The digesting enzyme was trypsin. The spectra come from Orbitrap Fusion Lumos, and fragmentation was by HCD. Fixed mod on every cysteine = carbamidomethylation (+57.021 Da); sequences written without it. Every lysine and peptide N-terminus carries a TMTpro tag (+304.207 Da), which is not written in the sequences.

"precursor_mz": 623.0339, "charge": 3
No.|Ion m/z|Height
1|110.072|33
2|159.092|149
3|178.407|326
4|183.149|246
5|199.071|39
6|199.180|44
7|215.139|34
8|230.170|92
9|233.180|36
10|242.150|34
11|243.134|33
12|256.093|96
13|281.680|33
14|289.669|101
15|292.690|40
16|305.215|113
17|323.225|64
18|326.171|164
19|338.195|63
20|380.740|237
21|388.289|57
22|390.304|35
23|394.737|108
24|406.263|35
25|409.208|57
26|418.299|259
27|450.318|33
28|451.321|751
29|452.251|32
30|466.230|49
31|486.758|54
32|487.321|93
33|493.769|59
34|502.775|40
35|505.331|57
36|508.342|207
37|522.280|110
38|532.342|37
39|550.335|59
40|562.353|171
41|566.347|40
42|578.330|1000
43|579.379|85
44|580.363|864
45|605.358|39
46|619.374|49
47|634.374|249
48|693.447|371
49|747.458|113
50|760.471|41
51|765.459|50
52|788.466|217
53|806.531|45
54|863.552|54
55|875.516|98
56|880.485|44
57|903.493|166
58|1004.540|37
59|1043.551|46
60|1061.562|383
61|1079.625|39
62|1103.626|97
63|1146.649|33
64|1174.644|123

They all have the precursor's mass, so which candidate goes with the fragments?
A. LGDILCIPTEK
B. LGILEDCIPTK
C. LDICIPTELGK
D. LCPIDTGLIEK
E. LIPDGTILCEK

Answer: D
b and y ions that find a matching peak: 3 for A, 2 for B, 3 for C, 13 for D and 3 for E.

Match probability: 99%
Ion assignments:
- 578.330: b2
- 580.363: y2
- 451.321: y1
- 1061.562: b7
- 693.447: y3
- 418.299: b1
- 788.466: b4
- 562.353: y2-H2O
- 903.493: b5
- 326.171: internal PID
- 1174.644: b8
- 305.215: intact tag
- 550.335: a2
- 863.552: y5
- 1043.551: b7-H2O
- 806.531: y4
- 760.471: a4
- 1079.625: y7
- 1004.540: b6
- 390.304: a1
- 215.139: internal IE-CO
- 243.134: internal IE
- 281.680: y2-H2O²⁺
- 1146.649: a8